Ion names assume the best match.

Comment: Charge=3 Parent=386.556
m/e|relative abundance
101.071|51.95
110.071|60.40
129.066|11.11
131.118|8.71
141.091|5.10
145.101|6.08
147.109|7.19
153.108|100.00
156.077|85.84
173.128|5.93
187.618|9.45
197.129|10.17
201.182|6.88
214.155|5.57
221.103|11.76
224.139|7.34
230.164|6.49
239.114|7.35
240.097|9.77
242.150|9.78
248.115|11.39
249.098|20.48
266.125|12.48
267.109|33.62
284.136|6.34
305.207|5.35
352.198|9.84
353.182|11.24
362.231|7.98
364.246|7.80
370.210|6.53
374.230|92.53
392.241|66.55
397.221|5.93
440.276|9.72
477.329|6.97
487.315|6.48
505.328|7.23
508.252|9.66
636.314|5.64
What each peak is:
y1+	156.077
y2+	284.136
y3+	397.221
b1+	392.241
b2+	505.328
y2-H2O+	266.125
y2-NH3+	267.109
y4-NH3+	508.252
y5-NH3+	636.314
b2-H2O+	487.315
a1+	364.246
a2+	477.329
internal LQQ	370.210
Q immonium	101.071
H immonium	110.071
Candidate: (itraq8)-SLQQLQH
Confidence: near certain
Formula: C43[13C]7H84N15[15N]O15
Matched intensity: 48%
Backbone bonds with an ion: 5 of 6
Taxon: Capra hircus

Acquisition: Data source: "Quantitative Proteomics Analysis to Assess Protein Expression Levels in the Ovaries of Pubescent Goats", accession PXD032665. The origin of the sample is Capra hircus. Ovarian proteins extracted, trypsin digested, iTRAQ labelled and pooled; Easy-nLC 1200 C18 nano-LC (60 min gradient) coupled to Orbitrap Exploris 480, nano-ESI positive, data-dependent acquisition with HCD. Recorded for this sample: strain: Anhui white goat; material: ovary; itraq mix: prepubertal and pubertal ovaries. Digestion enzyme: trypsin.